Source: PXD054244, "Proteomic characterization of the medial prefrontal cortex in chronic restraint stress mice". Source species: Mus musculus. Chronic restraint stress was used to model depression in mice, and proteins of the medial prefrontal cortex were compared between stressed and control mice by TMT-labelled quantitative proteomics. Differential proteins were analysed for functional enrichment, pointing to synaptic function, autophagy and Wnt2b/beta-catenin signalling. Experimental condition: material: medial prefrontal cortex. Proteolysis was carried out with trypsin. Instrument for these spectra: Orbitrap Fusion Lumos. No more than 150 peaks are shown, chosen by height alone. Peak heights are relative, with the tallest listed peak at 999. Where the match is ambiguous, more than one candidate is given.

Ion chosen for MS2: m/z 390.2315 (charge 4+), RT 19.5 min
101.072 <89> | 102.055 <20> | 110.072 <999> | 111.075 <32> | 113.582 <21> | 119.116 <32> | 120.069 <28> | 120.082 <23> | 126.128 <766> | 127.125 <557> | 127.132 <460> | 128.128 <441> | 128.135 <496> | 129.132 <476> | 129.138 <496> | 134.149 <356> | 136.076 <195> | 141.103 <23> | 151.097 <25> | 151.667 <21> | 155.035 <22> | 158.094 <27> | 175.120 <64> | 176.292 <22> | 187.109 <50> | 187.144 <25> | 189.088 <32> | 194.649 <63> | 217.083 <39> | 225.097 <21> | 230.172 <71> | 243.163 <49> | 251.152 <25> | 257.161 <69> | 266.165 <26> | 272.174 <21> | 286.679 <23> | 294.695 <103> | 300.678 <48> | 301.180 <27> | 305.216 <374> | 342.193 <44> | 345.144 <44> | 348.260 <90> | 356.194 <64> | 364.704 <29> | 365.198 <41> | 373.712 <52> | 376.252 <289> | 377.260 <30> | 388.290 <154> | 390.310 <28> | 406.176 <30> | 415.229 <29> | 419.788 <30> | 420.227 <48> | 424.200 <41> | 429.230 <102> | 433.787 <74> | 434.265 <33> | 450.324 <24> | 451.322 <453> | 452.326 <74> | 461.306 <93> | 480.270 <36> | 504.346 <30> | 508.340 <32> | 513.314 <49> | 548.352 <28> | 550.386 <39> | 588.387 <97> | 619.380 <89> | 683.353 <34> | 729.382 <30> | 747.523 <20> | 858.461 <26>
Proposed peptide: (tmtpro)-AHSEQIHK(tmtpro), 99%
Modifications: a TMTpro tag on the N-terminus and a TMTpro tag on K8
Elemental formula: C56[13C]14H114N16[15N]4O19
Monoisotopic mass: 1556.8920 Da
Bonds covered: 7 of 7
Protein: Neuron navigator 3 (Nav3, Q80TN7)
Taxon: Mus musculus
Residues whose order the peaks leave open: none
Annotation: Imm-Q 101.07; Imm-E 102.06; Imm-H 110.07; Imm-H isotope 111.08; reporter 126.13; reporter 127.13; reporter 127.13; reporter 128.13; reporter 128.14; reporter 129.13; reporter 129.14; reporter 134.15; int SE-CO 189.09; int SE 217.08; int IH 251.15; b2++ 257.16; y2++ 294.70; b3++ 300.68; b3++ isotope 301.18; cleaved tag 305.22; int SEQ 345.14; a1 348.26; b4-H2O++ 356.19; b4++ 365.20; b1 376.25; b5-H2O++ 420.23; b5++ 429.23; y1 451.32; y1 isotope 452.33; b2 513.31; y2 588.39; b4 729.38